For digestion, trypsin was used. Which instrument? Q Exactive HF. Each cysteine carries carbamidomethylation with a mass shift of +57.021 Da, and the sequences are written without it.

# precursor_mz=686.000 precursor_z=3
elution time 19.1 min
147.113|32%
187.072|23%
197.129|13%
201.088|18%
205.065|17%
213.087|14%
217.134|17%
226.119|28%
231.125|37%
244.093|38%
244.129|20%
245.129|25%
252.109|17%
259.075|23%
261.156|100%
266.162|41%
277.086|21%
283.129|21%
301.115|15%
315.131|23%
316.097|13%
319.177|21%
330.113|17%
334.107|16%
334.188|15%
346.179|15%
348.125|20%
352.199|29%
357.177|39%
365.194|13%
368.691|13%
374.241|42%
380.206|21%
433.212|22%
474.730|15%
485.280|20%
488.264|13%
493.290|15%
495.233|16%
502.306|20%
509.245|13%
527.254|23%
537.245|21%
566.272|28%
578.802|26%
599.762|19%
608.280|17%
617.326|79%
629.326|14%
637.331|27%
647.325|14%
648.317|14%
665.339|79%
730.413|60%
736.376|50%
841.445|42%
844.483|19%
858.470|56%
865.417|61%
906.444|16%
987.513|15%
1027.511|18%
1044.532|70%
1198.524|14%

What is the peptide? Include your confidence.
KHNDAVAEM(+15.99)GEQIDQLNK
Estimated confidence: confident

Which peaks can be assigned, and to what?
147.11: y1, 187.07: DA internal, 201.09: AE internal, 205.07: M(+15.99)G internal, 244.09: DQ internal, 244.13: y2-17, 252.11: HN internal, 259.08: EM(+15.99)-18 internal, 261.16: y2, 266.16: b2, 277.09: EM(+15.99) internal, 301.12: NDA internal, 315.13: GEQ internal, 316.10: EM(+15.99)G-18 internal, 330.11: AEM(+15.99)-18 internal, 334.11: EM(+15.99)G internal, 348.13: AEM(+15.99) internal, 357.18: QID internal, 368.69: b7^2+, 374.24: y3, 380.21: b3, 433.21: b8^2+, 495.23: b4, 566.27: b5, 599.76: b11^2+, 617.33: y5, 647.33: b6-18, 648.32: b6-17, 665.34: b6, 730.41: y6, 736.38: b7, 841.45: y7-17, 858.47: y7, 865.42: b8, 987.51: y8, 1027.51: y9-17, 1044.53: y9, 1198.52: b11